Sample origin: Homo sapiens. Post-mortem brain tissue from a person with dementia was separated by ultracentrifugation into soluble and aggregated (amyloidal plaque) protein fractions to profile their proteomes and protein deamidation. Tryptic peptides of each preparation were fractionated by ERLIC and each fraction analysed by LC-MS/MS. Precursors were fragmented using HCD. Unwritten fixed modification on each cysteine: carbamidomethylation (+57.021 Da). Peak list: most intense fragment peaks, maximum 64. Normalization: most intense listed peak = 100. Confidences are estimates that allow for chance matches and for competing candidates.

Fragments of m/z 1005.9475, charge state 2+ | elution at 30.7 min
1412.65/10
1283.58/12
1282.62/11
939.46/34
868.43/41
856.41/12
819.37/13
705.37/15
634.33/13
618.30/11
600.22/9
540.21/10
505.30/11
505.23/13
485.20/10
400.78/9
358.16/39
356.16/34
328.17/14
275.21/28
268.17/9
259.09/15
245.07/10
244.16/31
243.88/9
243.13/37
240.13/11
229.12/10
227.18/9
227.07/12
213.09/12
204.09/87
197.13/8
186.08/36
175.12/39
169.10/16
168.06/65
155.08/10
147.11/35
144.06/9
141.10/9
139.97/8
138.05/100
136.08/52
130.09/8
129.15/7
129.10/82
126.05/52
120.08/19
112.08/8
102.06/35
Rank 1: [-17.0265]-QMLEDEDDLAYAETEKK
Estimated probability: 0.99
Modified residues: cyclisation to pyroglutamate on the N-terminus | Formula: C85H131N19O35S | Calculated monoisotopic mass: 2009.8776 Da | Neutral mass: 2009.880 Da | Order not shown by the fragments: Q1-L3, D7-L9, T14-E15
What each peak is:
147.11	y1
275.21	y2
505.30	y4
634.33	y5
705.37	y6
868.43	y7
939.46	y8
1282.62	y11
356.16	b3
485.20	b4
600.22	b5
129.10	y1-H2O
130.09	y1-NH3
819.37	y14-H2O²⁺
328.17	a3
358.16	int LED
102.06	immonium E
136.08	immonium Y